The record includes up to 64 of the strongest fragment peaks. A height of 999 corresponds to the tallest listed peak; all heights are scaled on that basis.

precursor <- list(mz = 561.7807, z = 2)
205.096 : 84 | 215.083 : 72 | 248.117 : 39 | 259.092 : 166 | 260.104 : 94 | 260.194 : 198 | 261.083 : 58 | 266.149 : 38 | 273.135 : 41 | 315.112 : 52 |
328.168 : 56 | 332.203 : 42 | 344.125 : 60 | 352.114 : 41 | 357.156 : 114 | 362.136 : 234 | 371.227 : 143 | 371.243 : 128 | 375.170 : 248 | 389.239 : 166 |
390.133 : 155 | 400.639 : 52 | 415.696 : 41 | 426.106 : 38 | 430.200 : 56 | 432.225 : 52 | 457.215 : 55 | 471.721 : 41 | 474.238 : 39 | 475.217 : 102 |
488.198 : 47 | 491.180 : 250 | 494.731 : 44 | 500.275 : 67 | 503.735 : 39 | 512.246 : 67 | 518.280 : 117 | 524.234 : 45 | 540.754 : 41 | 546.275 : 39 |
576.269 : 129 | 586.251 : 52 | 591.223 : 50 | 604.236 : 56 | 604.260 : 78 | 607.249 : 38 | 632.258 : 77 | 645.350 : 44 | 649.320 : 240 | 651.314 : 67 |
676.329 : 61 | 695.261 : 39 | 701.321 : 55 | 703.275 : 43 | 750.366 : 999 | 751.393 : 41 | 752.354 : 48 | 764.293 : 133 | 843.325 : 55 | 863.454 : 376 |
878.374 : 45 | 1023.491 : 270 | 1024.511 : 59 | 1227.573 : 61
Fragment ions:
ion	m/z
y2	260.194
y3	389.239
y4	518.280
y5	649.320
y6	750.366
y7	863.454
y7^2	432.225
y8	1023.491
y8^2	512.246
b2	260.104
b4	474.238
y3-H2O	371.227
y4-H2O	500.275
y8-NH3^2	503.735
EE internal	259.092
TME-H2O internal	344.125
C[Carbamidomethyl]LT-H2O internal	357.156
TME internal	362.136
C[Carbamidomethyl]LT internal	375.170
MEE internal	390.133
LTME internal	475.217
TMEE internal	491.180
Likeliest peptide: VC[Carbamidomethyl]LTMEEIK (prob. 99%)
Modifications: carbamidomethylation on C2 | Calculated mass: 1121.5461 Da | Share of listed intensity explained: 64% | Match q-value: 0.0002 | Residues the ladder does not order: I8-K9

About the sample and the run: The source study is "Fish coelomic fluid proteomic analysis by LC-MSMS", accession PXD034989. Digestion enzyme: trypsin. Instrument for these spectra: timsTOF Pro.